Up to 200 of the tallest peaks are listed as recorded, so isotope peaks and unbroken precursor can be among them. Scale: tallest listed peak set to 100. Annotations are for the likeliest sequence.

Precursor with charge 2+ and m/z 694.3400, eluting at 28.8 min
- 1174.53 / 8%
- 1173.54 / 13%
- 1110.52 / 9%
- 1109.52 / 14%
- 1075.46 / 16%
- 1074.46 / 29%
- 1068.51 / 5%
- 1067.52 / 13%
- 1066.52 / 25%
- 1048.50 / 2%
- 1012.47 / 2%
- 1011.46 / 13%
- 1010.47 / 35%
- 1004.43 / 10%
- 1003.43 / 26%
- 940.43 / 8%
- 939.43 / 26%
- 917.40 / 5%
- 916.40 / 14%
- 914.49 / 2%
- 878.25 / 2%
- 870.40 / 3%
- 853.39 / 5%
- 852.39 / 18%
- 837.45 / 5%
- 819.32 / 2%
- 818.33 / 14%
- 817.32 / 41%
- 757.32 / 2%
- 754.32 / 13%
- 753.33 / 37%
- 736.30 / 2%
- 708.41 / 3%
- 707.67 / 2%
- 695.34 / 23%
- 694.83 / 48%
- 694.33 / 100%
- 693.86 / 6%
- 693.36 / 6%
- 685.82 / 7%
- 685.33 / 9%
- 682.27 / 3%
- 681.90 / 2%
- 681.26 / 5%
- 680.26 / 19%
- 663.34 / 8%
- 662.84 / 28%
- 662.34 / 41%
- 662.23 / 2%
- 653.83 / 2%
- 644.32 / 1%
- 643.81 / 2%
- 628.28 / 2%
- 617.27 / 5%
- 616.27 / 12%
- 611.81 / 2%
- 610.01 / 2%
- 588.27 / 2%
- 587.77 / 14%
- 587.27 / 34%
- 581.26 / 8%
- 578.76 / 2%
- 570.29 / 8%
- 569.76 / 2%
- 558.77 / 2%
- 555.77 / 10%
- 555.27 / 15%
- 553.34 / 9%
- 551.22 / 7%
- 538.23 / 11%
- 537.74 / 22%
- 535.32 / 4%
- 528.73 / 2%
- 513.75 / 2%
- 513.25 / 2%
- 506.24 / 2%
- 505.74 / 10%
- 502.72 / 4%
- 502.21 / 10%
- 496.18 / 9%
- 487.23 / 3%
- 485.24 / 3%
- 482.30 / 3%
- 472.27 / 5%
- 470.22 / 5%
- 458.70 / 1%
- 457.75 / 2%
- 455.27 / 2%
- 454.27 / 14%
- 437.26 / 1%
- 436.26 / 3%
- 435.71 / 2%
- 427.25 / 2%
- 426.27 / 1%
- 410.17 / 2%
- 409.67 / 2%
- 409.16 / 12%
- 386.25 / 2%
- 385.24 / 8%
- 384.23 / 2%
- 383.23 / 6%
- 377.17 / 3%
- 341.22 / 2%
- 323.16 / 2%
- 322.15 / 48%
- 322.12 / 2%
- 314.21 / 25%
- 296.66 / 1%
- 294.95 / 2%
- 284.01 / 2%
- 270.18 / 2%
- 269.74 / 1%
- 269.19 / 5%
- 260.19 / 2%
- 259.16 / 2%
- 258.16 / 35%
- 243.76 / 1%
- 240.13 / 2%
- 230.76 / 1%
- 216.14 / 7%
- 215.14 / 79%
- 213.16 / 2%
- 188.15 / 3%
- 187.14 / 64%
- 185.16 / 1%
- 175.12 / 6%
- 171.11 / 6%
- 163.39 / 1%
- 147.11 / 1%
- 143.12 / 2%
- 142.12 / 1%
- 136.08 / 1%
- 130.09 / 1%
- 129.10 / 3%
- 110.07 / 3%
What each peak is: 694.33 precursor(2+), 215.14 b2, 187.14 a2, 694.83 precursor(2+) iso1, 322.15 y2, 817.32 y6, 662.34 precursor-CH4SO(2+), 753.33 y6-CH4SO, 1010.47 y9-CH4SO, 258.16 y2-CH4SO, 587.27 y10(2+), 1074.46 y9, 662.84 precursor-CH4SO(2+) iso1, 1003.43 y8, 939.43 y8-CH4SO, 314.21 b3, 1066.52 b10, 695.34 precursor(2+) iso2, 537.74 y9(2+), 680.26 y5, 852.39 y7-CH4SO, 1075.46 y9 iso1, 555.27 y10-CH4SO(2+), 587.77 y10(2+) iso1, 916.40 y7, 818.33 y6 iso1, 454.27 b5-H2O, 1067.52 b10 iso1, 1173.54 y10, 754.32 y6-CH4SO iso1, 616.27 y5-CH4SO, 409.16 y6(2+), 538.23 y9(2+) iso1, 1004.43 y8 iso1, 505.74 y9-CH4SO(2+), 502.21 y8(2+), 555.77 y10-CH4SO(2+) iso1, 685.33 precursor-H2O(2+), 496.18 int HEND, 553.34 b6-H2O, 385.24 b4, 940.43 y8-CH4SO iso1, 663.34 precursor-CH4SO(2+) iso2, 551.22 y4, 216.14 b2 iso1, 685.82 precursor-H2O(2+) iso1, 175.12 y1, 171.11 int VA, 917.40 y7 iso1, 617.27 y5-CH4SO iso1, 837.45 b8, 470.22 y8-CH4SO(2+), 472.27 b5, 681.26 y5 iso1, 853.39 y7-CH4SO iso1, 502.72 y8(2+) iso1, 377.17 y6-CH4SO(2+), 708.41 b7, 110.07 immonium H, 682.27 y5 iso2, 188.15 a2 iso1, 487.23 y4-CH4SO, 1048.50 b10-H2O, 410.17 y6(2+) iso2, 323.16 y2 iso1, 578.76 y10-NH3(2+), 528.73 y9-H2O(2+), 588.27 y10(2+) iso2, 643.81 y11(2+), 409.67 y6(2+) iso1, 506.24 y9-CH4SO(2+) iso1, 143.12 int VA-CO, 259.16 y2-CH4SO iso1, 213.16 int LV, 455.27 b5-H2O iso1, 386.25 b4 iso1, 644.32 y11(2+) iso1, 458.70 y7(2+), 185.16 int LV-CO
Candidate sequences:
* TLVASVHENDM(+15.99)R (prob. 0.99)
Mods: oxidation on M11 | Molecular formula: C56H94N18O21S | Monoisotopic mass: 1386.6562 Da | Precursor error: +6.7 ppm | Matched intensity: 87% | Bonds covered: 10 of 11 | Residues whose order the peaks leave open: N9-D10

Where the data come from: Sample from Homo sapiens. Spectra were acquired by HCD fragmentation.